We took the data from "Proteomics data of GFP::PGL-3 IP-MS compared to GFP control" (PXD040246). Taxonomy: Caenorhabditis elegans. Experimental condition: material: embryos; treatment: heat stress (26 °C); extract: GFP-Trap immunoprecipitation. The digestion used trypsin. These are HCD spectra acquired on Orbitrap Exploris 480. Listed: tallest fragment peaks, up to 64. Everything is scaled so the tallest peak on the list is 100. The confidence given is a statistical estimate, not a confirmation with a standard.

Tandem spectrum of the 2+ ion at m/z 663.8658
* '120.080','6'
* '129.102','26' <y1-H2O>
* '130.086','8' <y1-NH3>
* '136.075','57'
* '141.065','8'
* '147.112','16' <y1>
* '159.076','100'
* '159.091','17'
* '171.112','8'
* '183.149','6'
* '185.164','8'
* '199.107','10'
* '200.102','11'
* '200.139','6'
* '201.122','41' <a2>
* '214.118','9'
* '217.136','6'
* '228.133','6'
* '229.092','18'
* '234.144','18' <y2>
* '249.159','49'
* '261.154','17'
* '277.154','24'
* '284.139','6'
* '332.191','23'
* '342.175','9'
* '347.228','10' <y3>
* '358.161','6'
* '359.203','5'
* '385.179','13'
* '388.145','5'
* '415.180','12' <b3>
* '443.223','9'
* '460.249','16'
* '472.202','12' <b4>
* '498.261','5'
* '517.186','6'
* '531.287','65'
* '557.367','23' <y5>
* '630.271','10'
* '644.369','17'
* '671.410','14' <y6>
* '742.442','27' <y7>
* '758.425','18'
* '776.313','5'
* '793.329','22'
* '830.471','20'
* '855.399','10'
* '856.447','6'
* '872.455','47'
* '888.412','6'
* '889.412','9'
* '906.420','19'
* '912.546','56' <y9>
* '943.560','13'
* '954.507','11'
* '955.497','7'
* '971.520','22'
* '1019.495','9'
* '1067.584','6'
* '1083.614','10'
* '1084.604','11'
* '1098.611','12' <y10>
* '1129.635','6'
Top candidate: DLE[+57.0215]GLANPIISK
Reliability: moderate, 70%